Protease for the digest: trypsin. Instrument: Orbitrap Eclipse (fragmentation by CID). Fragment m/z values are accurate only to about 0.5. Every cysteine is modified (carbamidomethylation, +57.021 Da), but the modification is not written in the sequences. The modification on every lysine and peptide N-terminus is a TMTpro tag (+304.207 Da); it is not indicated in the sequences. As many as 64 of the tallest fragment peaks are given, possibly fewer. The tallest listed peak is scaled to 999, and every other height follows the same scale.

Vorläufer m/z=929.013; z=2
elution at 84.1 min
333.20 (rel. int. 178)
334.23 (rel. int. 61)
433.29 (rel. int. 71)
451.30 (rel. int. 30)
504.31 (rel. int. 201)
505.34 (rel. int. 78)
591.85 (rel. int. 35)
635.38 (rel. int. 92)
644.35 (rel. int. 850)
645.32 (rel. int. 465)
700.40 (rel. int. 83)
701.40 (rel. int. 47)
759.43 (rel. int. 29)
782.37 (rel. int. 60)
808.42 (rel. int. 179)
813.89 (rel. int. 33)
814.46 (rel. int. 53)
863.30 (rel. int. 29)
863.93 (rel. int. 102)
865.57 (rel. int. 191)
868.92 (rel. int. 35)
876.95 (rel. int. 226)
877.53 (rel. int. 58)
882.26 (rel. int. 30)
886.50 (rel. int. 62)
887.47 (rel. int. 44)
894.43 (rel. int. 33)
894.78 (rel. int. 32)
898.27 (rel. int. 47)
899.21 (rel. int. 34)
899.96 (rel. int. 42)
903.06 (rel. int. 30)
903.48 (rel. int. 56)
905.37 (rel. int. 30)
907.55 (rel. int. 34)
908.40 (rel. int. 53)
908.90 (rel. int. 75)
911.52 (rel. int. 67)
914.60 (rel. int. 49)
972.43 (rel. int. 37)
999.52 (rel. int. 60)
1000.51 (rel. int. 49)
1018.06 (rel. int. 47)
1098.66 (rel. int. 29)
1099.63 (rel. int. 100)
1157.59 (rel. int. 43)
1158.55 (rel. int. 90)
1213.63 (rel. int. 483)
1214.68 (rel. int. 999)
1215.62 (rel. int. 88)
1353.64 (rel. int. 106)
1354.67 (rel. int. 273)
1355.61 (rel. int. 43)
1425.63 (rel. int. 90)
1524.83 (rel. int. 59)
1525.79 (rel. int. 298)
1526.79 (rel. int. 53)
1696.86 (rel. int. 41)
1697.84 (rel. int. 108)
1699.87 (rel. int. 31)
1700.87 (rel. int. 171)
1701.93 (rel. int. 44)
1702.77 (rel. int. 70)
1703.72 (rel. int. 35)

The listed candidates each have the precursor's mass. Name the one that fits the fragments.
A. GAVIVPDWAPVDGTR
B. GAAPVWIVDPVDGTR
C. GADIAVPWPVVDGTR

B

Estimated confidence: confident, 99%
Annotation:
| m/z | ion |
|---|---|
| 333.20 | y3 |
| 433.29 | b2 |
| 504.31 | b3 |
| 505.34 | b3 isotope |
| 644.35 | y6 |
| 645.32 | y6 isotope |
| 700.40 | b5 |
| 701.40 | b5 isotope |
| 759.43 | y7 |
| 886.50 | b6 |
| 887.47 | b6 isotope |
| 999.52 | b7 |
| 1098.66 | b8 |
| 1157.59 | y10 |
| 1213.63 | b9 |
| 1353.64 | y12 |
| 1524.83 | b12 |